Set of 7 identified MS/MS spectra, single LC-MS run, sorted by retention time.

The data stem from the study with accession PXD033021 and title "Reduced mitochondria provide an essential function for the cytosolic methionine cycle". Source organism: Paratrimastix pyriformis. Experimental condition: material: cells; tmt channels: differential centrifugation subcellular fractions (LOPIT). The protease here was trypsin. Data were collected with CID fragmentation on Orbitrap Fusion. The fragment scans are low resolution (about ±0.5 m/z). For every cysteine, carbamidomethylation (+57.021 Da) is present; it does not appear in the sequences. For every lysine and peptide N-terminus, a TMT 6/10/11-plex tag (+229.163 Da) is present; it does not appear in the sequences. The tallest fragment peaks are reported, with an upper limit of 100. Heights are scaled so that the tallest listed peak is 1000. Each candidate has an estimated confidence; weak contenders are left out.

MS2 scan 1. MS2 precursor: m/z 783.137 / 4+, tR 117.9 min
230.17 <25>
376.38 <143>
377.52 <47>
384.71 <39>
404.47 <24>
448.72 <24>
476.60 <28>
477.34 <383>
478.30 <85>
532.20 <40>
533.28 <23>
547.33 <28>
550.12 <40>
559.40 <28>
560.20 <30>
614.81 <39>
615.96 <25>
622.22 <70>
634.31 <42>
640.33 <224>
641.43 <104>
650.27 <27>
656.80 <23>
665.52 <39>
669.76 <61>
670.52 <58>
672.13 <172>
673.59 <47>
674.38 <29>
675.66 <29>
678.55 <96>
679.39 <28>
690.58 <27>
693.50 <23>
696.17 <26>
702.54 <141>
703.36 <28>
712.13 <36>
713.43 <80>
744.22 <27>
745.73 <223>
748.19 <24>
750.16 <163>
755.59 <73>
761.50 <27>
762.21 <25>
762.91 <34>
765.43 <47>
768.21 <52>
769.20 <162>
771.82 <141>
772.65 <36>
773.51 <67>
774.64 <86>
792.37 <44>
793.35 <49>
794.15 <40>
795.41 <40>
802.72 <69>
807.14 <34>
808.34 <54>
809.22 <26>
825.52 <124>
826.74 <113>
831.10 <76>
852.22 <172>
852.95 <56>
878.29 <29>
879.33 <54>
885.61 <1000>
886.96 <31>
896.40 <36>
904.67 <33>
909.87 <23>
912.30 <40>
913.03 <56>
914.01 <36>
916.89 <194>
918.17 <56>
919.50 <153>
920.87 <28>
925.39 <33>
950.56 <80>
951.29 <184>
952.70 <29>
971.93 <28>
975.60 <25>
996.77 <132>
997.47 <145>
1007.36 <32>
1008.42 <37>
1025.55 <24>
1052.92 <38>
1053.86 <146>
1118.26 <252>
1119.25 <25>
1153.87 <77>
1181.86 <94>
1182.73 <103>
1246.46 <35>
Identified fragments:
- 376.38: y1
- 477.34: y2
- 640.33: y3
- 825.52: y5
- 896.40: y6
- 1025.55: y7
- 951.29: y14++
- 792.37: b5
- 852.22: b13++
- 916.89: b14++
- 996.77: b15++
- 1181.86: b19++
- 713.43: b11-H2O++
- 377.52: y1 M+1
- 478.30: y2 M+1
- 641.43: y3 M+1
Peptide call: LAAFCHAVEQSCVECIEAGQYTK
Conf.: secure
Theoretical neutral mass: 3128.5135 Da | Measured neutral mass: 3128.519 Da

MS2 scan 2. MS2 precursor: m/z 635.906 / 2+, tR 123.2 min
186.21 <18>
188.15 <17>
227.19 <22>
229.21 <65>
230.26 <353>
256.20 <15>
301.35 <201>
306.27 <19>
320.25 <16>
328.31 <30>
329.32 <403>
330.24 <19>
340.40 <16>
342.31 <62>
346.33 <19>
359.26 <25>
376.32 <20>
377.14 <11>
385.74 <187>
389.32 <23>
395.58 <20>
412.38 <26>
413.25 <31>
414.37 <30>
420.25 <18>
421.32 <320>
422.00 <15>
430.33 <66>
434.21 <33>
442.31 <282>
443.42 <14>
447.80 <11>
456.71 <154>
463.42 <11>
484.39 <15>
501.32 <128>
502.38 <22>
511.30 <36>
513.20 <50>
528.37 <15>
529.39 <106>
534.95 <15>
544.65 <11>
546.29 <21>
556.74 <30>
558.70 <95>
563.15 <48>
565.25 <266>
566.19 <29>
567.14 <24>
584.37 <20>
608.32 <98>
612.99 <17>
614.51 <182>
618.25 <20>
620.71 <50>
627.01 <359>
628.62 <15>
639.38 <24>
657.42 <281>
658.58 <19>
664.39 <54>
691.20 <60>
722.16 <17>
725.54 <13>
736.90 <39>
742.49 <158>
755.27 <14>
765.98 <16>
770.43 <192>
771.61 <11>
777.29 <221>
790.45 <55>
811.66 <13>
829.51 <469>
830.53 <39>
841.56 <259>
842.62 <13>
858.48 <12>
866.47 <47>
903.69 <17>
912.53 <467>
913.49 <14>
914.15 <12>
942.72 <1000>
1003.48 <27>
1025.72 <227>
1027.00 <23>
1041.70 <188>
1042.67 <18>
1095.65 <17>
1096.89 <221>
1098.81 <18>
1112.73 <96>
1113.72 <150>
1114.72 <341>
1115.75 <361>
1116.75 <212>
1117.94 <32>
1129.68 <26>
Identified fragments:
- 359.26: y3
- 430.33: y4
- 501.32: y5
- 614.51: y6
- 742.49: y7
- 829.51: y8
- 942.72: y9
- 329.32: b1
- 442.31: b2
- 529.39: b3
- 657.42: b4
- 770.43: b5
- 841.56: b6
- 912.53: b7
- 1025.72: b8
- 229.21: y2-NH3
- 342.31: y3-NH3
- 412.38: y4-H2O
- 413.25: y4-NH3
- 511.30: b3-H2O
- 639.38: b4-H2O
- 301.35: a1
- 627.01: prec-H2O++
- 443.42: b2 M+1
- 502.38: y5 M+1
- 658.58: b4 M+1
- 771.61: b5 M+1
- 830.53: y8 M+1
- 842.62: b6 M+1
- 913.49: b7 M+1
Peptide call: VLSQLAALAR
Conf.: secure
Theoretical neutral mass: 1269.7972 Da | Measured neutral mass: 1269.797 Da

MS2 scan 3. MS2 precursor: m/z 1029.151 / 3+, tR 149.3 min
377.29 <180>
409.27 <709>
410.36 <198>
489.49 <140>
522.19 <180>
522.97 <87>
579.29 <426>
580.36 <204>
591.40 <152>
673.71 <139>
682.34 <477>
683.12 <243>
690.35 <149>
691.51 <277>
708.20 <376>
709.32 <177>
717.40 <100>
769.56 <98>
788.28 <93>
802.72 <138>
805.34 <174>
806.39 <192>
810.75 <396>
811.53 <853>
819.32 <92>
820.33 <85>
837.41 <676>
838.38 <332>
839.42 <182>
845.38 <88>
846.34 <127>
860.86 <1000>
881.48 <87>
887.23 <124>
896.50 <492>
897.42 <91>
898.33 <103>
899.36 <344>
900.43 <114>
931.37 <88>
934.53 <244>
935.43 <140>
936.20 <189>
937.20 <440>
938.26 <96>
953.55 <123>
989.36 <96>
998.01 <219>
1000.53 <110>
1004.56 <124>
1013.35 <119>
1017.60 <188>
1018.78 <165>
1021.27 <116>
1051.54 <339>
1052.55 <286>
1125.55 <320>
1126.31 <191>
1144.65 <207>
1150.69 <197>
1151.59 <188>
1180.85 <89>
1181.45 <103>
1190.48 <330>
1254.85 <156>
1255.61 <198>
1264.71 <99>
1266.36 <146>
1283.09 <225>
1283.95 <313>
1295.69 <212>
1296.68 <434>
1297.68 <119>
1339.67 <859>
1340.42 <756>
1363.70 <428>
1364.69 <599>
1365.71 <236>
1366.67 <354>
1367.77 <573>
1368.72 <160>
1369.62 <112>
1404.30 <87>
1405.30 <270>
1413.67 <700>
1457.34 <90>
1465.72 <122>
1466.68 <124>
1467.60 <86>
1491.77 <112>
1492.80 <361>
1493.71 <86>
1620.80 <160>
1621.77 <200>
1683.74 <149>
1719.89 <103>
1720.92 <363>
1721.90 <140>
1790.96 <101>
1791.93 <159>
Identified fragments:
- 409.27: y3
- 522.19: y4
- 579.29: y5
- 708.20: y6
- 837.41: y7
- 1051.54: y9
- 1295.69: y11
- 1366.67: y12
- 1465.72: y13
- 377.29: b1
- 591.40: b3
- 934.53: b6
- 1150.69: b8
- 1264.71: b9
- 1363.70: b10
- 1491.77: b11
- 1620.80: b12
- 810.75: b12++
- 1719.89: b13
- 860.86: b13++
- 1790.96: b14
- 953.55: b15++
- 690.35: b4 or y6-H2O
- 410.36: y3 M+1
- 580.36: y5 M+1
- 709.32: y6 M+1
- 838.38: y7 M+1
- 935.43: b6 M+1
- 1052.55: y9 M+1
- 1466.68: y13 M+1
- 1621.77: b12 M+1
Peptide call: FVDVDESENVQEVADEDVEEGLFSR
Conf.: secure
Theoretical neutral mass: 3084.4250 Da | Measured neutral mass: 3084.431 Da

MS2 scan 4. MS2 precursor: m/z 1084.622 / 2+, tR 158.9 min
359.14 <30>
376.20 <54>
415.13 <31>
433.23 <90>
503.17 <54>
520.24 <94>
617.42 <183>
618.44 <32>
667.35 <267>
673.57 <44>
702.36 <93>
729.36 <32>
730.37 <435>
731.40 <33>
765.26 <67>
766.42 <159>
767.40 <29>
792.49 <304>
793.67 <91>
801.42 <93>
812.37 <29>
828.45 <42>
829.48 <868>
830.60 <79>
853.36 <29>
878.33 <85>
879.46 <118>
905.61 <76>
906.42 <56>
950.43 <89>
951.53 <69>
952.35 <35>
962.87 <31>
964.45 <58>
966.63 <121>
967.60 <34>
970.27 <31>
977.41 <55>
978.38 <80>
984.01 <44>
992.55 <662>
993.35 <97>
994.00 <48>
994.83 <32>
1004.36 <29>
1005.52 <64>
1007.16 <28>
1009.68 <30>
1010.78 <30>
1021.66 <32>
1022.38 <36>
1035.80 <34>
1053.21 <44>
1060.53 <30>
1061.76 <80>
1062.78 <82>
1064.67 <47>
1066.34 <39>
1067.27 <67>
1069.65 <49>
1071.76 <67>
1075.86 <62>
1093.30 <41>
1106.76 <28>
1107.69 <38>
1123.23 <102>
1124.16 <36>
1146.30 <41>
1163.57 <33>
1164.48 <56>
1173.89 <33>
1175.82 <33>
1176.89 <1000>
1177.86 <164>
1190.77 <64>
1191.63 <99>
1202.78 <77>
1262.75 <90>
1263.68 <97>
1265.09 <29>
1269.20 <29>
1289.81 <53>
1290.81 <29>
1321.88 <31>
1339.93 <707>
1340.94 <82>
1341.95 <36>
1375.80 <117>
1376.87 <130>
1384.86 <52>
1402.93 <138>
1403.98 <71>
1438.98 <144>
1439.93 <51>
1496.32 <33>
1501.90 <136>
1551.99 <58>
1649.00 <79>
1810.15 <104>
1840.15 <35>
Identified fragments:
- 376.20: y1
- 433.23: y2
- 520.24: y3
- 667.35: y4
- 766.42: y5
- 879.46: y6
- 966.63: y7
- 1176.89: y9
- 1339.93: y10
- 1438.98: y11
- 1551.99: y12
- 1810.15: y15
- 905.61: y15++
- 617.42: b4
- 730.37: b5
- 829.48: b6
- 992.55: b7
- 1202.78: b9
- 1289.81: b10
- 1402.93: b11
- 1501.90: b12
- 1062.78: y8-NH3
- 1321.88: y10-H2O
- 812.37: b6-NH3
- 1071.76: b8-H2O
- 1384.86: b11-H2O
- 702.36: a5
- 801.42: a6
- 964.45: a7
- 1061.76: y8-H2O or a8
- 618.44: b4 M+1
- 731.40: b5 M+1
- 767.40: y5 M+1
- 830.60: b6 M+1
- 967.60: y7 M+1
- 993.35: b7 M+1
- 1177.86: y9 M+1
- 1290.81: b10 M+1
- 1340.94: y10 M+1
- 1403.98: b11 M+1
- 1439.93: y11 M+1
Peptide call: EGSNLVYPLSLVFSGK
Conf.: secure
Theoretical neutral mass: 2167.2295 Da | Measured neutral mass: 2167.229 Da

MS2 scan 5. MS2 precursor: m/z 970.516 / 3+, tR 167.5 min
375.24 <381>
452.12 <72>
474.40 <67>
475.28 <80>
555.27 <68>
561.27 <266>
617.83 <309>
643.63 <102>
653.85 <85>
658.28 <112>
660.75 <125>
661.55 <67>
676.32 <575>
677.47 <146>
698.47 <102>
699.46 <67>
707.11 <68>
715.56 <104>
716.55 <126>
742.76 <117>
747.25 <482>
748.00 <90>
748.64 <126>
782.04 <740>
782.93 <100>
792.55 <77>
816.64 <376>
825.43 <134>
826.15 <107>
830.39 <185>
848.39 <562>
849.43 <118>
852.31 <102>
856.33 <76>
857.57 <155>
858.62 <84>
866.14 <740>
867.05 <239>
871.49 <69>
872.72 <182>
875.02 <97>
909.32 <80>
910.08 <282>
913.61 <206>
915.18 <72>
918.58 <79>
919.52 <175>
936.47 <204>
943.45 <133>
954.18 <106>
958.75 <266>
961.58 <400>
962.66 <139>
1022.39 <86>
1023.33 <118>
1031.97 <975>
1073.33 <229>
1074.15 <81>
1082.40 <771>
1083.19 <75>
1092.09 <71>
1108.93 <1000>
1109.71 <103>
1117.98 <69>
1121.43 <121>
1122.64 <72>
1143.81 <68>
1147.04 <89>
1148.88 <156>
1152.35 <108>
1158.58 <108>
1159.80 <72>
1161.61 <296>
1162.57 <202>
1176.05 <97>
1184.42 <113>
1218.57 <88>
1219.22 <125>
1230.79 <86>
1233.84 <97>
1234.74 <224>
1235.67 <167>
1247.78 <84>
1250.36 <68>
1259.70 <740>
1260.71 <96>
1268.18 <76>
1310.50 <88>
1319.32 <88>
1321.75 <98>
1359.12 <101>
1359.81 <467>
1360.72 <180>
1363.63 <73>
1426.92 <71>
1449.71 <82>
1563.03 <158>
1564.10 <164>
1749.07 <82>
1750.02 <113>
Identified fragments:
- 375.24: y3
- 474.40: y4
- 561.27: y5
- 676.32: y6
- 747.25: y7
- 848.39: y8
- 961.58: y9
- 1161.61: y11
- 919.52: b6
- 1121.43: b8
- 617.83: b9++
- 1321.75: b10
- 1449.71: b11
- 782.04: b12++
- 825.43: b13++
- 875.02: b14++
- 918.58: b15++
- 1031.97: b17++
- 1082.40: b18++
- 1218.57: b21++
- 1268.18: b22++
- 658.28: y6-H2O
- 830.39: y8-H2O
- 816.64: b13-H2O++
- 866.14: b14-H2O++
- 1359.12: b24-H2O++
- 943.45: y9-H2O or y18-H2O++
- 677.47: y6 M+1
- 849.43: y8 M+1
- 962.66: y9 M+1
- 1162.57: y11 M+1
Peptide call: FLAENDSDLSQISVSLLTADSVTVR
Conf.: secure
Theoretical neutral mass: 2908.5232 Da | Measured neutral mass: 2908.526 Da

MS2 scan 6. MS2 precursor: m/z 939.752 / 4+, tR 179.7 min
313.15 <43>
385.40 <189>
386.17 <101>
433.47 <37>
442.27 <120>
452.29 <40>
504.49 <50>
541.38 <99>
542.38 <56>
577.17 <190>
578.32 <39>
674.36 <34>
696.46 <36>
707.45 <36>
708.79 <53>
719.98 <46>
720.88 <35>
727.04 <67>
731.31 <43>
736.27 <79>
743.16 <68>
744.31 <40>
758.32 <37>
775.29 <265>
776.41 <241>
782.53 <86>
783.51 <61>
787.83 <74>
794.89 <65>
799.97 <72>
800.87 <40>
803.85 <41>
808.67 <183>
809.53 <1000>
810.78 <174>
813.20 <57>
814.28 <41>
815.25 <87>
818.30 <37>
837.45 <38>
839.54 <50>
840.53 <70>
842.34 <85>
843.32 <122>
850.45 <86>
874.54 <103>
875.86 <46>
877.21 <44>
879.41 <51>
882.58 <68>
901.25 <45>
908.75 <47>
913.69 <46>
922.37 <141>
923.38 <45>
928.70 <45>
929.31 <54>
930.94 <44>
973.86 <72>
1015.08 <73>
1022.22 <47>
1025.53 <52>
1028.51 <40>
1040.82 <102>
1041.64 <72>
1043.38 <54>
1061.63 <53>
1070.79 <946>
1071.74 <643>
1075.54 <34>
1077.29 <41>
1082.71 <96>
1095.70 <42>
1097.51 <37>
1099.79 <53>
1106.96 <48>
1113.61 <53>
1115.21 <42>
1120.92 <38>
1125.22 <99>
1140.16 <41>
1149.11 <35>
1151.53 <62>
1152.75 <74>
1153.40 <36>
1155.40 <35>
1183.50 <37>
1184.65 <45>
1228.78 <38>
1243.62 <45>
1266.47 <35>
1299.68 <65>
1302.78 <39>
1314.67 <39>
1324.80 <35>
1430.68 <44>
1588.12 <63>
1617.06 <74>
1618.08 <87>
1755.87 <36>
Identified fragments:
- 385.40: y3
- 442.27: y4
- 541.38: y5
- 782.53: y7
- 839.54: y8
- 1022.22: y19++
- 1070.79: y20++
- 674.36: b4
- 1082.71: b8
Peptide call: FSIPTPPICM[+15.9949]QVPPFM[+15.9949]TPVDLVSTGIQVGPLR
Conf.: probable
Theoretical neutral mass: 3754.9703 Da | Measured neutral mass: 3754.979 Da

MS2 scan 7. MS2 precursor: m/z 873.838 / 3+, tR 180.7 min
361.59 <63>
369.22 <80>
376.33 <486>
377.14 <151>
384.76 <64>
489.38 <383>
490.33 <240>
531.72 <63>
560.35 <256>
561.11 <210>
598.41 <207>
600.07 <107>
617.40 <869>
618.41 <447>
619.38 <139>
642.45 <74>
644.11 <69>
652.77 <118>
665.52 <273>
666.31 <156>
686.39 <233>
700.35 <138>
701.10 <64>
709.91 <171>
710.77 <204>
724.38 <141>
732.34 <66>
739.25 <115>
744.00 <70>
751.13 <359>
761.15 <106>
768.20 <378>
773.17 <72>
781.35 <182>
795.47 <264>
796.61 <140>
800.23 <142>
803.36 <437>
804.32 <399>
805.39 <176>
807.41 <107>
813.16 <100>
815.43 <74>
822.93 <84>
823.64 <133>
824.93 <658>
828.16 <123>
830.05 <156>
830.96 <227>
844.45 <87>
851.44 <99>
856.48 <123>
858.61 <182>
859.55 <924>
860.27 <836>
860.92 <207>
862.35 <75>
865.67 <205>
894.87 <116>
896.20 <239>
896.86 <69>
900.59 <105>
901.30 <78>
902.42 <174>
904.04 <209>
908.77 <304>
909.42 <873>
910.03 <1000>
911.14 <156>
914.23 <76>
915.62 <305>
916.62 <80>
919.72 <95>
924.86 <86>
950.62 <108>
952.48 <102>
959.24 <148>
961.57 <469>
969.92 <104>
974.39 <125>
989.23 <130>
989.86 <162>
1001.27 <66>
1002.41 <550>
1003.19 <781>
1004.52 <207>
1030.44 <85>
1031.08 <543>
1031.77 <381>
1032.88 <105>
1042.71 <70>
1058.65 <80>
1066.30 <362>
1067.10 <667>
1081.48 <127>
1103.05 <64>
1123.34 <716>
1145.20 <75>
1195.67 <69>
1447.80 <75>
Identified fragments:
- 376.33: y1
- 489.38: y2
- 560.35: y3
- 617.40: y4
- 803.36: y5
- 744.00: y12++
- 1145.20: y19++
- 724.38: b4
- 795.47: b5
- 709.91: b11++
- 859.55: b14++
- 909.42: b15++
- 1002.41: b16++
- 1066.30: b18++
- 989.23: y17-H2O++
- 665.52: b10-H2O++
- 701.10: b11-H2O++
- 377.14: y1 M+1
- 618.41: y4 M+1
- 796.61: b5 M+1
Peptide call: TFM[+15.9949]VAPQLTLADLAVWGALK
Conf.: secure
Theoretical neutral mass: 2618.4912 Da | Measured neutral mass: 2618.492 Da